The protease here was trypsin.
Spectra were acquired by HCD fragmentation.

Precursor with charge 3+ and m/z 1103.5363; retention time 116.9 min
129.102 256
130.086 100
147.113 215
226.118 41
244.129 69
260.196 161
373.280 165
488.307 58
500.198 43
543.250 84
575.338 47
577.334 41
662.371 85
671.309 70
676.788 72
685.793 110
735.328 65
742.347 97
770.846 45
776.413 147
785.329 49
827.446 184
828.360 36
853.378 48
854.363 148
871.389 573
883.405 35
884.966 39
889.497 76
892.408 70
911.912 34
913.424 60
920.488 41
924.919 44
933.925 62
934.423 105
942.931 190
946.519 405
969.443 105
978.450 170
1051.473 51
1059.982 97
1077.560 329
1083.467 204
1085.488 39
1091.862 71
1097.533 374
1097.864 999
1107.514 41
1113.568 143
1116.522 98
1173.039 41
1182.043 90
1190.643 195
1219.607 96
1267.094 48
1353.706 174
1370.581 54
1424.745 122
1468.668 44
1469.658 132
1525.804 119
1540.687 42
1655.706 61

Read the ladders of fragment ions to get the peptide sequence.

Precursor m/z 1103.5363, charge 3+, neutral mass 3307.587 Da.

y series from the C-terminal end, starting value H2O + H+ (19.018):
y1 147.113: +128.095 = K
y2 260.196: +113.083 = L/I
y3 373.280: +113.084 = L/I
y4 488.307: +115.027 = D
y5 575.338: +87.031 = S
y6 662.371: +87.033 = S
y7 776.413: +114.042 = N
y8 889.497: +113.084 = L/I
y9 946.519: +57.022 = G
y10 1077.560: +131.041 = M
y11 1190.643: +113.083 = L/I
y12 1353.706: +163.063 = Y
y13 1424.745: +71.039 = A
y14 1525.804: +101.059 = T
Difference between MH+ and the last y ion: 1782.79 = a gap that this step does not resolve

The b series goes from the N-terminus, and its starting value is a proton (1.007):
b ion 543.250: +542.243 = a gap that this step does not resolve
b ion 671.309: +128.059 = Q
b ion 742.347: +71.038 = A
b ion 871.389: +129.042 = E
b ion 1083.467: +212.078 = perhaps D + P (order unknown)
b ion 1370.581: +287.114 = perhaps T + W (order unknown)
b ion 1469.658: +99.077 = V
b ion 1540.687: +71.029 = A
b ion 1655.706: +115.019 = D

The complement of y 1525.804 lies 128.09 from b 1655.706: K

Putting the steps together: {542.243}QAE{212.078}{287.114}VADKTAYLMGLNSSDLLK. This is not a full sequence. L stands for leucine or isoleucine, which have the same mass.

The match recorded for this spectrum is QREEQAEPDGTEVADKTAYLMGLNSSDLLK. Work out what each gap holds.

Gap 542.243 -> QREE (542.245)
Gap 212.078 -> PD (212.080)
Gap 287.114 -> GTE (287.112)
Total: 3307.588 Da calculated, 3307.587 Da from the precursor.

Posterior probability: 99%
Explained peaks: y1-H2O = 129.102 | y1-NH3 = 130.086 | y1 = 147.113 | internal DK = 244.129 | y2 = 260.196 | y3 = 373.280 | y4 = 488.307 | internal PDGTE = 500.198 | b4 = 543.250 | y5 = 575.338 | y6 = 662.371 | b5 = 671.309 | b12-H2O++ = 676.788 | b12++ = 685.793 | b13++ = 735.328 | b6 = 742.347 | b14++ = 770.846 | y7 = 776.413 | y15++ = 827.446 | b15++ = 828.360 | b7-H2O = 853.378 | b7-NH3 = 854.363 | b7 = 871.389 | b16-H2O++ = 883.405 | y16++ = 884.966 | y8 = 889.497 | b16++ = 892.408 | b17-H2O++ = 933.925 | b17-NH3++ = 934.423 | b17++ = 942.931 | y9 = 946.519 | b18-H2O++ = 969.443 | b18++ = 978.450 | b19-NH3++ = 1051.473 | b19++ = 1059.982 | y10 = 1077.560 | b9 = 1083.467 | p-H2O+++ = 1097.533 | p-NH3+++ = 1097.864 | b20-H2O++ = 1107.514 | y21++ = 1113.568 | b20++ = 1116.522 | b21-H2O++ = 1173.039 | b21++ = 1182.043 | y11 = 1190.643 | y23++ = 1219.607 | b23++ = 1267.094 | y12 = 1353.706 | b12 = 1370.581 | y13 = 1424.745 | b27++ = 1468.668 | b13 = 1469.658 | y14 = 1525.804 | b14 = 1540.687 | b15 = 1655.706